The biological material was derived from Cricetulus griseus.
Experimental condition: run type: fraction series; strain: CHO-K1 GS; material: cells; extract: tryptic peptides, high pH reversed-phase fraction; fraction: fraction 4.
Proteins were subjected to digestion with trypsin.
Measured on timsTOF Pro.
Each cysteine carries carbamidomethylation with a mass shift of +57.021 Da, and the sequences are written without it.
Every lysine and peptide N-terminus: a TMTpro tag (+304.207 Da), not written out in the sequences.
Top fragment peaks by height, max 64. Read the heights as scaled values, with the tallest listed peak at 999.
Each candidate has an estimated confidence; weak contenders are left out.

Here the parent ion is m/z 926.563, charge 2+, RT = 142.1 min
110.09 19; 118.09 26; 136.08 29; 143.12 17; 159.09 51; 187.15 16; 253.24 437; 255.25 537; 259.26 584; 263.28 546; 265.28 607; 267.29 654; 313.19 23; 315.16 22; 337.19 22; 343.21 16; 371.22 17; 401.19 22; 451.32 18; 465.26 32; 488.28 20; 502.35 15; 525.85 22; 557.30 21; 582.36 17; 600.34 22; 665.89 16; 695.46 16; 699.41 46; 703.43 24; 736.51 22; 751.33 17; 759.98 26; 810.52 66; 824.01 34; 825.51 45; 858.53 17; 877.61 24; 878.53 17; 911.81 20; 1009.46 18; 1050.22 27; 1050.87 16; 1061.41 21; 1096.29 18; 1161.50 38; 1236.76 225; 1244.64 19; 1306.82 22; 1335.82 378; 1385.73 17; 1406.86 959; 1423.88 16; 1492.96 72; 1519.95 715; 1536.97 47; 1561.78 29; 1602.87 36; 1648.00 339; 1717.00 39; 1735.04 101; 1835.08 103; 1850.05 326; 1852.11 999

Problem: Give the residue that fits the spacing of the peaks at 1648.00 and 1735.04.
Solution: Between the peaks lies a gap of 87.04, matching serine (S), for which the residue mass is 87.03.

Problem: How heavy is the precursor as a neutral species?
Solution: 1851.111 Da, obtained as 2 × (m/z − 1.00728).

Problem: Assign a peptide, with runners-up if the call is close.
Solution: KLAEWVAIQSV
Probability correct: 0.98
Close rivals: none

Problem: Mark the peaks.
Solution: 118.09 y1; 159.09 Imm-W; 313.19 internal AIQ; 1236.76 b5; 1335.82 b6; 1406.86 b7; 1519.95 b8; 1648.00 b9; 1735.04 b10; 1852.11 precursor

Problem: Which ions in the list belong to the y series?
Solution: y1.

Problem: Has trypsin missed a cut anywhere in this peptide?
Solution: Missed cleavages: 1; C-terminal to K1.

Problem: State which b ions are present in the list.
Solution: b5, b6, b7, b8, b9 and b10.

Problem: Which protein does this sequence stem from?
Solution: Cytosolic non-specific dipeptidase (Cndp2, G3I692), residues 21 to 31.